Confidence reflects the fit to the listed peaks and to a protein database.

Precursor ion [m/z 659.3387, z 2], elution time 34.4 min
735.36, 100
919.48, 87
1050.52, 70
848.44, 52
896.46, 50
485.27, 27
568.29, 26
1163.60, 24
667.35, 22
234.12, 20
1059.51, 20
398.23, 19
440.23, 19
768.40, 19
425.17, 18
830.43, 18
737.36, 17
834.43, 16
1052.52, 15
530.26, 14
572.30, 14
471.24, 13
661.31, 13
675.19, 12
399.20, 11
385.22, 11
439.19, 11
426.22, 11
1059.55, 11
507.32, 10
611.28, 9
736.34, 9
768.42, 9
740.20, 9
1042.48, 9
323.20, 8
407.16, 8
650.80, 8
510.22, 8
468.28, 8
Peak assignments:
| m/z | ion |
|---|---|
| 398.23 | y4 |
| 485.27 | y5 |
| 572.30 | y6 |
| 735.36 | y7 |
| 848.44 | y8 |
| 919.48 | y9 |
| 1050.52 | y10 |
| 1163.60 | y11 |
| 399.20 | b4 |
| 830.43 | y8-H2O |
Candidate: GPIMALYSSPGPK (confidence 99%)
PTMs: none
Monoisotopic mass: 1316.6799 Da
Matched intensity: 49%
Bonds covered: 8 of 12
Neutral mass: 1316.663 Da
Stretches of unproven order: G1-P2, P10-K13

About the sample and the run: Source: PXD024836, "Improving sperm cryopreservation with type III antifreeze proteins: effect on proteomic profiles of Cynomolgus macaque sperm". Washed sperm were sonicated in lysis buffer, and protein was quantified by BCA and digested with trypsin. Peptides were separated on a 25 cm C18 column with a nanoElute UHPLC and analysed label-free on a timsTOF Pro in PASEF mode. Experimental condition: organism: Macaca fascicularis; material: sperm. Peptides were produced with trypsin as the protease. The experiment used timsTOF Pro as its mass spectrometer.